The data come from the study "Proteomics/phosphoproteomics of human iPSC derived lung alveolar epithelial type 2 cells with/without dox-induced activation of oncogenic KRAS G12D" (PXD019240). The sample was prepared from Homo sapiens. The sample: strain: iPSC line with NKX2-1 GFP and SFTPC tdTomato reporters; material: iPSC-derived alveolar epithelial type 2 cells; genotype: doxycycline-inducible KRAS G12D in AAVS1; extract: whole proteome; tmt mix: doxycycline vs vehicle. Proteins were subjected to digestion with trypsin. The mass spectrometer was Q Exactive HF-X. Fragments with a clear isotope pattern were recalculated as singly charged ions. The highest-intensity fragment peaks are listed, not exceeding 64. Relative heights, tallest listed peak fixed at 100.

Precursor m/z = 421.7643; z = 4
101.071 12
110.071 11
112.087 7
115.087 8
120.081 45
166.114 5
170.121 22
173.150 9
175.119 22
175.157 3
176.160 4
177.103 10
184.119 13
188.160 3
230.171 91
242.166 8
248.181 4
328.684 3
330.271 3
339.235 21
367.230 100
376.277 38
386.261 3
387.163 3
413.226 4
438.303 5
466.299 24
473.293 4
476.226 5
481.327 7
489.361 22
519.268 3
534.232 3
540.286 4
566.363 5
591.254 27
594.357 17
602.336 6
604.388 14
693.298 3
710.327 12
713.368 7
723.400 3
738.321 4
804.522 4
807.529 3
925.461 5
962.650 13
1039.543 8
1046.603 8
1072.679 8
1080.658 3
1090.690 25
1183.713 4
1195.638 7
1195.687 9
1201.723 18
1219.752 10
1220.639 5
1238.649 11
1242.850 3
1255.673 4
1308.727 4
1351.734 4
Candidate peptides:
1) (+229.16)-HVQEK(+229.16)DLK(+229.16) [near certain]
Mods: a TMT 6/10/11-plex tag on the N-terminus, a TMT 6/10/11-plex tag on K5 and a TMT 6/10/11-plex tag on K8
Chemical formula: C67[13C]12H133N16[15N]3O20
Precursor mass error: -0.4 ppm
Matched intensity: 58%
Cleavages seen: 7 of 7
From protein: RNA-binding region-containing protein 3 (RNPC3, Q96LT9)
Precursor neutral mass: 1683.028 Da
Identified fragments: y1 = 376.277, y2 = 489.361, y3 = 604.388, y4 2+ = 481.327, y5 = 1090.690, b1 = 367.230, b1 2+ = 184.119, b2 = 466.299, b3 = 594.357, b4 = 723.400, b5 = 1080.658, b6 = 1195.687, y5-H2O = 1072.679, y6-NH3 = 1201.723, a1 = 339.235, a2 = 438.303, a3 = 566.363, int(K(+229.16)D) = 473.293, int(EK(+229.16)D) = 602.336, Imm-Q = 101.071, Imm-H = 110.071, tag ion = 230.171